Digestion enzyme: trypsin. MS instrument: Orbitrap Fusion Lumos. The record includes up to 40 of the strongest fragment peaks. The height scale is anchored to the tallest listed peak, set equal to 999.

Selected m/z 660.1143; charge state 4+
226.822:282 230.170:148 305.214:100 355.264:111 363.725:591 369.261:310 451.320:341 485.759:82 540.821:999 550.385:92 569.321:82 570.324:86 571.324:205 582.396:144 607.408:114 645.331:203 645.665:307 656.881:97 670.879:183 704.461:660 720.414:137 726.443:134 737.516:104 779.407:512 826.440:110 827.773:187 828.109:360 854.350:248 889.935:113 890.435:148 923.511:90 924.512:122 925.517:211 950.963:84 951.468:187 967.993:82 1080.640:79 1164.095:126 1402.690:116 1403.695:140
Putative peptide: (+304.21)-K(+304.21)PMDPYVVEEDPGVK(+304.21) + a sodium ion in place of a proton (+21.982 Da) (site open) (0.90)
Observed mass: 2636.428 Da
Fragment annotation:
226.822 282 n/a
230.170 148 n/a
305.214 100 tag ion
355.264 111 n/a
363.725 591 n/a
369.261 310 b_1++
451.320 341 y_1
485.759 82 y_6++
540.821 999 b_4++
550.385 92 y_2
569.321 82 n/a
570.324 86 n/a
571.324 205 n/a
582.396 144 n/a
607.408 114 y_3
645.331 203 n/a
645.665 307 n/a
656.881 97 n/a
670.879 183 b_6++
704.461 660 y_4
720.414 137 b_7++
726.443 134 n/a
737.516 104 b_1
779.407 512 y_11++
826.440 110 n/a
827.773 187 n/a
828.109 360 n/a
854.350 248 n/a
889.935 113 n/a
890.435 148 n/a
923.511 90 n/a
924.512 122 n/a
925.517 211 n/a
950.963 84 y_14++
951.468 187 y_14++ isotope
967.993 82 n/a
1080.640 79 b_4
1164.095 126 n/a
1402.690 116 n/a
1403.695 140 n/a